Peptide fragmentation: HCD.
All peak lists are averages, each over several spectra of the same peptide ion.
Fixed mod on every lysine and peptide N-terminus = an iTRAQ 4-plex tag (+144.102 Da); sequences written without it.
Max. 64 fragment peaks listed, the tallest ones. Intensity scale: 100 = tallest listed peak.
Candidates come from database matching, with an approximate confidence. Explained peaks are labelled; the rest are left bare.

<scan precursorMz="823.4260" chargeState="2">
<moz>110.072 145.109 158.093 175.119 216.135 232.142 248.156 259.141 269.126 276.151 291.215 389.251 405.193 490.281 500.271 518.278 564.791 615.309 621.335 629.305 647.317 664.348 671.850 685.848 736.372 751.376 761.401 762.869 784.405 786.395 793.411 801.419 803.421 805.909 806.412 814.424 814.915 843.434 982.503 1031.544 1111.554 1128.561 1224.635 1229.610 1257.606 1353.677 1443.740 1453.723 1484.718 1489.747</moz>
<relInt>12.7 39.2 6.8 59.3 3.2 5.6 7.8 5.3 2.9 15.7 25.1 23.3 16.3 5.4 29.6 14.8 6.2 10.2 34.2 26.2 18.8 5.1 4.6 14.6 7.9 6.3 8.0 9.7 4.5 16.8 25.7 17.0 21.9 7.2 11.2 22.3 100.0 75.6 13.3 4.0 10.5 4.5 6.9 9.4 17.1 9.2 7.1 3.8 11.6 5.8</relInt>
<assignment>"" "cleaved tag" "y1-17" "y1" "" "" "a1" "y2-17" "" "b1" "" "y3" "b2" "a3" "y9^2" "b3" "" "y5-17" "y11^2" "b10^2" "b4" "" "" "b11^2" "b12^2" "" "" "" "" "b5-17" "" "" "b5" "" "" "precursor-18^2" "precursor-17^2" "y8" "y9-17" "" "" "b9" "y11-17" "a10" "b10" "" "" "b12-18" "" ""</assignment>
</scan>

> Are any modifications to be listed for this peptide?
No, none to report.

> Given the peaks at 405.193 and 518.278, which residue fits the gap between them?
The spacing of 113.085 matches leucine or isoleucine (L/I), whose residue mass is 113.084.

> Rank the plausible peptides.
MELERPGGNEITR
Confidence: confident
Close rivals: -

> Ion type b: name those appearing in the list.
b1, b2, b3, b4, b5, b9, b10, b11 and b12.